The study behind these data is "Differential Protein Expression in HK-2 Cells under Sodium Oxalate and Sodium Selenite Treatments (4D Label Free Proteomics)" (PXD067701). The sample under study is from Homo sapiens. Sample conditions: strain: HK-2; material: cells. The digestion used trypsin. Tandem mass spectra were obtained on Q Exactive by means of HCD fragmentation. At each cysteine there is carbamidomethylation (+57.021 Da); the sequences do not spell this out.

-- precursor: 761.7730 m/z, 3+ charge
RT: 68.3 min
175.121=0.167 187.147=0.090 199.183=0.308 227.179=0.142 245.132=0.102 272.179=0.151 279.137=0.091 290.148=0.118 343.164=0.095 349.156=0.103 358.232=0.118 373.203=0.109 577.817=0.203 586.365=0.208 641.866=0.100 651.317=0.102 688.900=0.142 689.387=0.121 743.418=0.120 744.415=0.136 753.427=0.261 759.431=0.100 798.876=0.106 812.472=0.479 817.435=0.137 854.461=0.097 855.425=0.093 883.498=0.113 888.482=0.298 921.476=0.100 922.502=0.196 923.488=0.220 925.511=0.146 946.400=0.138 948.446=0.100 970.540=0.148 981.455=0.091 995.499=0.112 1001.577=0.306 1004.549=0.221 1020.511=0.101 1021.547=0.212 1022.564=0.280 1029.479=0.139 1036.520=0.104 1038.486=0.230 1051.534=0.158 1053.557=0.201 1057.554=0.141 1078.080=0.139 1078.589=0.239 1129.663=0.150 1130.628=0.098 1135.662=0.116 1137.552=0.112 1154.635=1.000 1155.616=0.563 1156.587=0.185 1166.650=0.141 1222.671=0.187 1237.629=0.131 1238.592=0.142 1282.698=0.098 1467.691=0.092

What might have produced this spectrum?
KFGVVLDEIKPSSAPELQAVR
ID confidence: confident

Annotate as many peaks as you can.
ion	m/z
y_1	175.121
y_5	586.365
y_7	812.472
y_8	883.498
y_9	970.540
y_10	1057.554
y_11	1154.635
y_11 2+	577.817
y_12	1282.698
y_12 2+	641.866
y_19 2+	1004.549
y_20 2+	1078.080
b_7	759.431
b_8	888.482
b_9	1001.577
b_10	1129.663
y_13-H2O 2+	689.387
PSSA internal	343.164
y_20 2+ 13C	1078.589

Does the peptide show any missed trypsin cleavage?
Cleavage was missed after K1, for a total of 1.

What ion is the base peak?
That's y_11 at m/z 1154.635, in other words the last 11 residues (PSSAPELQAVR), charge 1+.

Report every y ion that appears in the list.
y1, y5, y7, y8, y9, y10, y11, y12, y19 and y20.